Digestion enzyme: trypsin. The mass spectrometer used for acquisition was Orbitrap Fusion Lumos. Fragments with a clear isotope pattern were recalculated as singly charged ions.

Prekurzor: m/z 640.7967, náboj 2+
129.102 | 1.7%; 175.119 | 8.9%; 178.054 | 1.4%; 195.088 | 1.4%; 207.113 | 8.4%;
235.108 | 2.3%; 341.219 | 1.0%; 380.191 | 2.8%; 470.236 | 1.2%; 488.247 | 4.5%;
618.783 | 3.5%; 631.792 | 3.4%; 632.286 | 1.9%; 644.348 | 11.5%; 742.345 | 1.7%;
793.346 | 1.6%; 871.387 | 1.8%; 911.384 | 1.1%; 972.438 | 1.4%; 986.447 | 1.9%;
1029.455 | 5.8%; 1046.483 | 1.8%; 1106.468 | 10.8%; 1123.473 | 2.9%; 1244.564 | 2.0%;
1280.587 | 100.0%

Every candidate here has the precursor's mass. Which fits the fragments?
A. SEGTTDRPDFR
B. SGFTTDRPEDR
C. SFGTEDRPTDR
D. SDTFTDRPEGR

SFGTEDRPTDR, labeled C. Ion types: b and y; matched: 2 for A, 2 for B, 8 for C and 2 for D.

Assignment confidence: 99%
Matched peaks: 175.119 y(1); 207.113 a(2); 235.108 b(2); 380.191 y(6) 2+; 470.236 y(4)-H2O; 488.247 y(4); 631.792 precursor-H2O 2+; 632.286 precursor-NH3 2+; 644.348 y(5); 742.345 y(6)-NH3; 793.346 b(7); 871.387 y(7)-NH3; 972.438 y(8)-NH3; 1029.455 y(9)-NH3; 1046.483 y(9); 1106.468 b(10); 1280.587 precursor